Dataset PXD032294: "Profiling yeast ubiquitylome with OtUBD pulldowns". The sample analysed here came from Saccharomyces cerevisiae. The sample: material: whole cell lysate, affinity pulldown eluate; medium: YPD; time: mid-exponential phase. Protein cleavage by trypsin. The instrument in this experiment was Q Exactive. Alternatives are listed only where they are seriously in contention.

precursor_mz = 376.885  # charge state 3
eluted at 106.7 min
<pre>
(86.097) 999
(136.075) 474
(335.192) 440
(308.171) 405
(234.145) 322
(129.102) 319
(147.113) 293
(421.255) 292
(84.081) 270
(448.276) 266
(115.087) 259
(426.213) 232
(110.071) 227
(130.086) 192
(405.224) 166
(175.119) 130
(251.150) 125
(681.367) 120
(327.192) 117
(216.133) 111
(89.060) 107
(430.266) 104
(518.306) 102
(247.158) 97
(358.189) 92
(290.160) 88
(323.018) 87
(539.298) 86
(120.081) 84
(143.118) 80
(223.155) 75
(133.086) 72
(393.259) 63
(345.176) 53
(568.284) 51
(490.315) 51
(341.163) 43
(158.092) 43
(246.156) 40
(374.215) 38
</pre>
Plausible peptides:
* GIHIPYLTSK (confidence 99%)
PTMs: none
Theoretical neutral mass: 1127.6339 Da
Matched intensity: 75%
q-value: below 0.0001
Taxon: Saccharomyces cerevisiae
Order not fixed by the main ion series: G1-H3
Peak identities: 147.11 -> y1; 234.15 -> y2; 335.19 -> y3; 448.28 -> y4; 308.17 -> b3; 421.26 -> b4; 518.31 -> b5; 681.37 -> b6; 129.10 -> y1-H2O; 130.09 -> y1-NH3; 216.13 -> y2-H2O; 430.27 -> y4-H2O; 290.16 -> b3-H2O; 143.12 -> a2; 393.26 -> a4; 490.32 -> a5; 223.16 -> int. IH-CO; 251.15 -> int. IH; 84.08 -> Imm-K-NH3; 86.10 -> Imm-L/I; 110.07 -> Imm-H; 136.08 -> Imm-Y